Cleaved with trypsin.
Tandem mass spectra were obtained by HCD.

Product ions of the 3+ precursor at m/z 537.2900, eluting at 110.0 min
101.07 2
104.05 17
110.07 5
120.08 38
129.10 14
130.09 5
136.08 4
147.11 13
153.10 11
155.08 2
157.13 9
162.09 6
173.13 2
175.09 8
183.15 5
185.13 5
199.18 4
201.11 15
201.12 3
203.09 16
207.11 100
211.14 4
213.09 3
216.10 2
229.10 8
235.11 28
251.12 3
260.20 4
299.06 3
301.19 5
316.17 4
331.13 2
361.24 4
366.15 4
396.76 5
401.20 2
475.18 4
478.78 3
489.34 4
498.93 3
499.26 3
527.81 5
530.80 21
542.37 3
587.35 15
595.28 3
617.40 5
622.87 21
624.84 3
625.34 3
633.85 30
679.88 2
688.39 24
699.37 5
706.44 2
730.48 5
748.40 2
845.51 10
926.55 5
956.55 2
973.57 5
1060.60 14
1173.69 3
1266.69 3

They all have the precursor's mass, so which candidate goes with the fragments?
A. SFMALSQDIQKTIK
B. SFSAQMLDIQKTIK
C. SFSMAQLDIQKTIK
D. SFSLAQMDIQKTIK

A; SFMALSQDIQKTIK. b and y ions matched: 16 for A, 9 for B, 9 for C and 9 for D.

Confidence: confident
Fragment annotation: 101.07 (imm. Q); 104.05 (imm. M); 120.08 (imm. F); 129.10 (y1-H2O); 130.09 (y1-NH3); 147.11 (y1); 157.13 (int(AL-CO)); 173.13 (int(LS-CO)); 175.09 (int(MA-CO)); 185.13 (int(AL)); 201.12 (int(LS)); 203.09 (int(MA)); 207.11 (a2); 216.10 (int(SQ)); 235.11 (b2); 260.20 (y2); 316.17 (int(MAL)); 331.13 (int(SQD)); 361.24 (y3); 366.15 (b3); 478.78 (y8-NH3++); 489.34 (y4); 530.80 (y9++); 587.35 (y10++); 617.40 (y5); 622.87 (y11++); 688.39 (y12++); 730.48 (y6); 845.51 (y7); 956.55 (y8-NH3); 973.57 (y8); 1060.60 (y9); 1173.69 (y10)